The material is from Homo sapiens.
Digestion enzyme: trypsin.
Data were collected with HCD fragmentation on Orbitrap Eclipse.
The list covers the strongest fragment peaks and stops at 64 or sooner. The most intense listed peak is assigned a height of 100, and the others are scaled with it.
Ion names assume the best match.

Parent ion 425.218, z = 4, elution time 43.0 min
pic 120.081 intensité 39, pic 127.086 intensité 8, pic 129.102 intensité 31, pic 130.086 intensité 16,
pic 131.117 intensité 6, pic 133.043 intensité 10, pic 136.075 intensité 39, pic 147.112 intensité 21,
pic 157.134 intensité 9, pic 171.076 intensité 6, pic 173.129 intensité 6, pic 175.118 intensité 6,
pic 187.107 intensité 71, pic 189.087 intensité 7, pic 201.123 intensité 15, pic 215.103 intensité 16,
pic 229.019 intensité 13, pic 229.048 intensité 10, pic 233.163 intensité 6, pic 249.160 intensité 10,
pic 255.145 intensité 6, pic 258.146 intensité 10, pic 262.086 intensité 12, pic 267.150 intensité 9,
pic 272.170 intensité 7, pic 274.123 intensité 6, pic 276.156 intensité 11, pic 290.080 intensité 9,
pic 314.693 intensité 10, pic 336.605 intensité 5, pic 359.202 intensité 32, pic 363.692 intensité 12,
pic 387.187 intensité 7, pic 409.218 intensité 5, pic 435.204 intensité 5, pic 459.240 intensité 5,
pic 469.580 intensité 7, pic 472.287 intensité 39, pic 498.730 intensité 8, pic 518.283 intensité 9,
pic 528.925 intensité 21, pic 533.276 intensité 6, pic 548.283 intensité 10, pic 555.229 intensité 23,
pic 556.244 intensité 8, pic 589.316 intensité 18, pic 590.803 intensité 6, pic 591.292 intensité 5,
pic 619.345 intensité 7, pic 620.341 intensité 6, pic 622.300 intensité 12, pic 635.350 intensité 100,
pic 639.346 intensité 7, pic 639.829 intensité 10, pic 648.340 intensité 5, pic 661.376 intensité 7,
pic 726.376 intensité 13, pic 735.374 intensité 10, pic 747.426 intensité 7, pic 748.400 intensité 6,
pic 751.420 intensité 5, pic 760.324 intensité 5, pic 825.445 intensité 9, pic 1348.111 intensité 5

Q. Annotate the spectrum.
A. y1 +K 147.112 | y2 +E 276.156 | y4 +LE 518.283 | y5 +A 589.316 | y6 +H 726.376 | y6++ 363.692 | y7 +V 825.445 | y11++ 648.340 | y13+++ +C[Carbamidomethyl]E 528.925 | b2 +LC[Carbamidomethyl] 274.123 | y1-H2O 129.102 | y1-NH3 130.086 | y2-H2O 258.146 | y3-H2O 387.187 | y11-H2O++ 639.346 | y11-NH3++ 639.829 | imm C(cam) 133.043

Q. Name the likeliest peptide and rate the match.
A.
1) LC[Carbamidomethyl]EQDKVVHALEEK (secure, 99%)